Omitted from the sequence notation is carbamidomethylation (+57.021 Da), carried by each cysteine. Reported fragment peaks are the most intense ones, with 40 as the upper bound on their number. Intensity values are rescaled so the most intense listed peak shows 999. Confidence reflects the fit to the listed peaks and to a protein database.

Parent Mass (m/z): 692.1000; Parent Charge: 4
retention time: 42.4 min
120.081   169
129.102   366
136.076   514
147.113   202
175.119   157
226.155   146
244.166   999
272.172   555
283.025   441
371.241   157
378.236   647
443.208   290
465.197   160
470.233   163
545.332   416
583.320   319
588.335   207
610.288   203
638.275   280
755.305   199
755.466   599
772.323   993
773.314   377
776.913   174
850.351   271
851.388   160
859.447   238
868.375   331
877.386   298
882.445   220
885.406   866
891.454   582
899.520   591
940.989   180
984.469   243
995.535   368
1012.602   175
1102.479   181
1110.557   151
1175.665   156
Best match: KENDNGNLVDSEM(+15.99)KYLGSPITTVPK (prob. 90%)
Modifications: oxidation on M13 | Molecular formula: C118H193N31O43S | Monoisotopic mass: 2764.3589 Da | Precursor mass error: +4.3 ppm | Explained intensity: 66% | Cleavages seen: 10 of 24 | Taxon: Homo sapiens | Neutral mass: 2764.371 Da | Order not fixed by the main ion series: K1-N7, D10-K14, G17-S18, P19-I20, T21-V23
Fragment annotation:
| m/z | ion |
|---|---|
| 129.102 | y1-H2O |
| 136.076 | immonium Y |
| 147.113 | y1 |
| 226.155 | y2-H2O |
| 244.166 | y2 |
| 378.236 | y7²⁺ |
| 443.208 | b8²⁺ |
| 545.332 | y5 |
| 588.335 | y11²⁺ |
| 755.466 | y7 |
| 772.323 | b7 |
| 868.375 | b8-NH3 |
| 877.386 | b15²⁺ |
| 882.445 | y16-H2O²⁺ |
| 885.406 | b8 |
| 891.454 | y16²⁺ |
| 899.520 | y9 |
| 940.989 | y17²⁺ |
| 984.469 | b9 |
| 1012.602 | y10 |
| 1175.665 | y11 |

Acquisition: organism=Homo sapiens. Acquired with HCD fragmentation.